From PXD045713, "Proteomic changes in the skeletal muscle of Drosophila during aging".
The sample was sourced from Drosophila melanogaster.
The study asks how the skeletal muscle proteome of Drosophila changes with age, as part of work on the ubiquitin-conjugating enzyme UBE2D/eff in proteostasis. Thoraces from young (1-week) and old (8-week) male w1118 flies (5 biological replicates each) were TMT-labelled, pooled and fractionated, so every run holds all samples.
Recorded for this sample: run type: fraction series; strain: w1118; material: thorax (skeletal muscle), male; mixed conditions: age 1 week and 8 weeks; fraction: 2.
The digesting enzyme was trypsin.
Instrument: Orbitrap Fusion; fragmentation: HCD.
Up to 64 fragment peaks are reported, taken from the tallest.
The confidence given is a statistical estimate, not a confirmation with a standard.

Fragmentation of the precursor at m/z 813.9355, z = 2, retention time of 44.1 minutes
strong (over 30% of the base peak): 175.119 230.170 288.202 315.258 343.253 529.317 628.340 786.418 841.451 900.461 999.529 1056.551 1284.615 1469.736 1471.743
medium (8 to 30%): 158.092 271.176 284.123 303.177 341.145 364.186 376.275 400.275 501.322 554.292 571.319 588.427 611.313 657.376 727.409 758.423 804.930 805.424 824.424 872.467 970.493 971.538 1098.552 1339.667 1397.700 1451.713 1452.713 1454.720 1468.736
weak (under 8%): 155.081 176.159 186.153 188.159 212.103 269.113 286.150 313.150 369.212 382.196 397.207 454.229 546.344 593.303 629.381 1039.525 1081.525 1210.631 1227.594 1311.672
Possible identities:
  (+229.16)-LGEQENVGPGEIR	very strong, 99%
Chemical formula: C66[13C]4H116N19[15N]O24
Precursor error: -0.7 ppm
Bonds covered: 11 of 12
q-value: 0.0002
Assigned peaks: 155.081 = int GP, 158.092 = y1-NH3, 175.119 = y1, 212.103 = int GPG, 230.170 = whole tag, 271.176 = y2-NH3, 284.123 = int PGE, 288.202 = y2, 315.258 = a1, 341.145 = int GPGE, 343.253 = b1, 397.207 = int PGEI, 400.275 = b2, 501.322 = a3, 529.317 = b3, 554.292 = y5-NH3, 571.319 = y5, 611.313 = y6-NH3, 628.340 = y6, 629.381 = a4, 657.376 = b4, 727.409 = y7, 758.423 = a5, 786.418 = b5, 804.930 = parent-H2O++, 805.424 = parent-NH3++, 824.424 = y8-NH3, 841.451 = y8, 872.467 = a6, 900.461 = b6, 970.493 = y9, 971.538 = a7, 999.529 = b7, 1039.525 = b8-NH3, 1056.551 = b8, 1081.525 = y10-NH3, 1098.552 = y10, 1210.631 = b10, 1227.594 = y11, 1284.615 = y12, 1311.672 = a11, 1339.667 = b11